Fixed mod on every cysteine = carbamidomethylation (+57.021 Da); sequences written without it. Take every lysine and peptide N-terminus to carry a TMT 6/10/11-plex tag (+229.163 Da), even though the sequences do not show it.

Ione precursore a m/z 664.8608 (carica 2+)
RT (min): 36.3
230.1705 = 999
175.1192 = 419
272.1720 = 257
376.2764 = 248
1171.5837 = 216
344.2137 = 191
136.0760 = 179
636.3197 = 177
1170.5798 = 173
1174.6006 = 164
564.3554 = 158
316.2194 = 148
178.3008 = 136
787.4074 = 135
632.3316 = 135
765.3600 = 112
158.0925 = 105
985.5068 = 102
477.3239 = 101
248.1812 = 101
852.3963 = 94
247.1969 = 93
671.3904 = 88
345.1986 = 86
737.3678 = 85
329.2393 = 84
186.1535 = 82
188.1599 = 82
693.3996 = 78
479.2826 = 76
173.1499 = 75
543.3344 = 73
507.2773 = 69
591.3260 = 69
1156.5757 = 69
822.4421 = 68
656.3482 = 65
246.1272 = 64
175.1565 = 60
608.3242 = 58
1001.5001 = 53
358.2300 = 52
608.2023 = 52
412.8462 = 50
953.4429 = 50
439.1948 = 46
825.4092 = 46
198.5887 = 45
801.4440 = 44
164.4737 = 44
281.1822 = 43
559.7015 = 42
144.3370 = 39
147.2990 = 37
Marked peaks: 376.2764 = y1 +K, 477.3239 = y2 +T, 564.3554 = y3 +S, 693.3996 = y4 +E, 822.4421 = y5 +E, 985.5068 = y6 +Y, 344.2137 = b1 +N, 507.2773 = b2 +Y, 636.3197 = b3 +E, 765.3600 = b4 +E, 852.3963 = b5 +S, 953.4429 = b6 +T, 316.2194 = a1, 479.2826 = a2, 608.3242 = a3, 737.3678 = a4, 656.3482 = p-NH3(2+), 136.0760 = imm Y, 230.1705 = whole tag
ID: NYEESTK (99%)
PTMs: only the fixed ones
Molecular formula: C52[13C]8H95N11[15N]2O20
Calculated mass: 1327.7025 Da
Matched intensity: 48%
Bonds covered: 6 of 6
From protein: BBSome complex member BBS2 (Bbs2, Q9CWF6)
Protein positions: 354-360
Species: Mus musculus
Measured neutral mass: 1327.707 Da

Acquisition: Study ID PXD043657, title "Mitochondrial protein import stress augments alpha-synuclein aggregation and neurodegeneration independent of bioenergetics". The sample was prepared from Mus musculus. Digestion was done with trypsin. Data acquired on Orbitrap Fusion Lumos.